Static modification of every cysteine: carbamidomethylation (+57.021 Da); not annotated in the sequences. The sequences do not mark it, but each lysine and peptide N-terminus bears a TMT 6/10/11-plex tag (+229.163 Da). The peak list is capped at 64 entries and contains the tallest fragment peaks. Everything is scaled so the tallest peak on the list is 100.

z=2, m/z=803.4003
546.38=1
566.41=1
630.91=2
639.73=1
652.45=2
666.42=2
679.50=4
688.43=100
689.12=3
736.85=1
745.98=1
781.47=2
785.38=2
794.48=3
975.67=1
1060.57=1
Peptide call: STQGTTGIREDPD
Estimated confidence: 0.80
Neutral mass: 1604.786 Da
Labelled peaks: 688.43 [b11^2], 679.50 [b11-H2O^2], 794.48 [precursor-H2O^2]

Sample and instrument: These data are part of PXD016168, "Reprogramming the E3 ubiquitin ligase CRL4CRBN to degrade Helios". The sample was obtained from Homo sapiens. Sample details: run type: fraction series; strain: Jurkat; material: cells; health: T-cell acute lymphoblastic leukemia cell line; time: 4 hours; tmt channels: vehicle (DMSO) x3, ALV1 1 µM, ALV2 1 µM; fraction: 17. Digest: trypsin. The fragmentation method was CID, and the measurements were made on Orbitrap Fusion Lumos. Fragment m/z values are accurate only to about 0.5.